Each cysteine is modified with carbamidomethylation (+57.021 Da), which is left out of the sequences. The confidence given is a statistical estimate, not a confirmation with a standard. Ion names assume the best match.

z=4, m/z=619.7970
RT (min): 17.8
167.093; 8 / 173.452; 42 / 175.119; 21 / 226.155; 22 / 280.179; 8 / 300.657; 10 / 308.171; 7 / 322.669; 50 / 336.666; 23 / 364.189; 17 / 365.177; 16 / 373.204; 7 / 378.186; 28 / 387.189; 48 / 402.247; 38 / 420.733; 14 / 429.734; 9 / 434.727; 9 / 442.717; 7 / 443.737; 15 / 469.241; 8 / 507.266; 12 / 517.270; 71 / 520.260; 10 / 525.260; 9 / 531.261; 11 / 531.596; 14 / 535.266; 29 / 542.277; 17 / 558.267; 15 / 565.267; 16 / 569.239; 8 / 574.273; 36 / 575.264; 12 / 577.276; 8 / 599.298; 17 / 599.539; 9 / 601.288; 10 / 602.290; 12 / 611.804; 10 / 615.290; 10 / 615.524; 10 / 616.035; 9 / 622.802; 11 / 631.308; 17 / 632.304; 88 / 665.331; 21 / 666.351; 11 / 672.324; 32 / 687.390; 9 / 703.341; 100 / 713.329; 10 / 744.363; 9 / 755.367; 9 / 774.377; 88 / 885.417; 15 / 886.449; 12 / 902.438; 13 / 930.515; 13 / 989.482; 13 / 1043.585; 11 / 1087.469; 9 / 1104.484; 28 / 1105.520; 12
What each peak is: [(175.119, "y1+"), (402.247, "y3+"), (517.270, "y4+"), (632.304, "y5+"), (703.341, "y6+"), (774.377, "y7+"), (902.438, "y8+"), (989.482, "y9+"), (1104.484, "y10+"), (665.331, "y12++"), (602.290, "y16+++"), (535.266, "b4+"), (672.324, "b5+"), (336.666, "b5++"), (387.189, "b6++"), (886.449, "b7+"), (443.737, "b7++"), (574.273, "b9++"), (622.802, "b10++"), (744.363, "b12++"), (885.417, "y8-NH3+"), (442.717, "y8-H2O++"), (1087.469, "y10-NH3+"), (713.329, "y13-H2O++"), (755.367, "b6-H2O+"), (378.186, "b6-H2O++"), (434.727, "b7-H2O++"), (565.267, "b9-H2O++"), (507.266, "a4+"), (615.290, "precursor-H2O++++"), (226.155, "int(PK)")]
Likeliest peptide: TRNYHTLM[Oxidation]NPKDSQAADDQVR (0.99)
Modifications: oxidation on M8
Elemental formula: C101H162N34O37S
Calculated monoisotopic mass: 2475.1561 Da
Bonds covered: 15 of 20
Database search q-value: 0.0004
Source protein: Major outer membrane protein (HMPREF0397_1003, D5RCR8)
Position in protein: 112-132
Species: Fusobacterium nucleatum
Neutral mass: 2475.159 Da

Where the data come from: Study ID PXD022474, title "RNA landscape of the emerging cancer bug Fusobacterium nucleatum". This sample is of Fusobacterium nucleatum subsp. nucleatum ATCC 23726 origin. Conditions of this sample: strain: ATCC 23726. Protein digestion was performed with trypsin. MS instrument: Orbitrap Fusion | fragmentation: HCD.